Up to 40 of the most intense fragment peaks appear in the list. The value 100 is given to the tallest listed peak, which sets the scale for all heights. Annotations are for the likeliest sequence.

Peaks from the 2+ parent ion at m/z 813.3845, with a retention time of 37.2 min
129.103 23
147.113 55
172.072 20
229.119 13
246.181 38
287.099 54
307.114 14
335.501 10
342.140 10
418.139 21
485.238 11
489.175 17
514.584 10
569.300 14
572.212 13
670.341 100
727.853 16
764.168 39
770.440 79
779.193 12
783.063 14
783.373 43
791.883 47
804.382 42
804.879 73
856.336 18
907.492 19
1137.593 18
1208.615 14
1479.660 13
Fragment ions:
* 147.113 = y1
* 246.181 = y2
* 770.440 = y7
* 907.492 = y8
* 1137.593 = y10
* 569.300 = y10(2+)
* 1208.615 = y11
* 670.341 = y12(2+)
* 727.853 = y13(2+)
* 172.072 = b1
* 287.099 = b2
* 418.139 = b3
* 489.175 = b4
* 856.336 = b7
* 1479.660 = b13
* 129.103 = y1-18
* 572.212 = b5-18
* 804.382 = prec-18(2+)
* 804.879 = prec-17(2+)
* 229.119 = EV internal
Best match: [+43.0058]-QDMATEHPQAEVVK
Match probability: 99%
Elemental formula: C67H108N20O25S | Calculated monoisotopic mass: 1624.7515 Da | Observed mass: 1624.754 Da | Order not fixed by the main ion series: T5-E6, P8-V12

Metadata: The sample derives from Homo sapiens. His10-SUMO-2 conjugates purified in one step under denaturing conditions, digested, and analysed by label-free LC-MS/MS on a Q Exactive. Experimental condition: strain: U2OS; treatment: untreated; time: 0 h; extract: His10-SUMO-2 conjugate purification (denaturing). Proteins were cut into peptides with trypsin. For these spectra the fragmentation method was HCD.